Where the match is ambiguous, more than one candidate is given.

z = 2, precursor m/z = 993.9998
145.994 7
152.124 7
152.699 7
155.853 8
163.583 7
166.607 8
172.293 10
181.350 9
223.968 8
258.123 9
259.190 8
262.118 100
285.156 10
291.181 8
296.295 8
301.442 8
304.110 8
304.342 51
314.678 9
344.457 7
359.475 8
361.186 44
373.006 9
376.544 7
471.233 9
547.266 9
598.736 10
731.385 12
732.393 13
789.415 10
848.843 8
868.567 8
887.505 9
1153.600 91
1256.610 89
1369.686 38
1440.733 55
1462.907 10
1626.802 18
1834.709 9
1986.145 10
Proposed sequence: FNVWALCPTGYYLNGLR, probability 90%
Chemical formula: C94H135N23O23S
Matched intensity: 63%
Bond coverage: 6 of 16
Neutral mass: 1985.985 Da
Peak labels: 258.123 int(WA), 262.118 b2, 285.156 int(LNG), 361.186 b3, 471.233 int(NVWA), 547.266 b4, 731.385 b6, 1153.600 y10, 1256.610 y11, 1369.686 y12, 1440.733 y13, 1626.802 y14

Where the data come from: Proteolysis was carried out with trypsin. The instrument used was Q Exactive.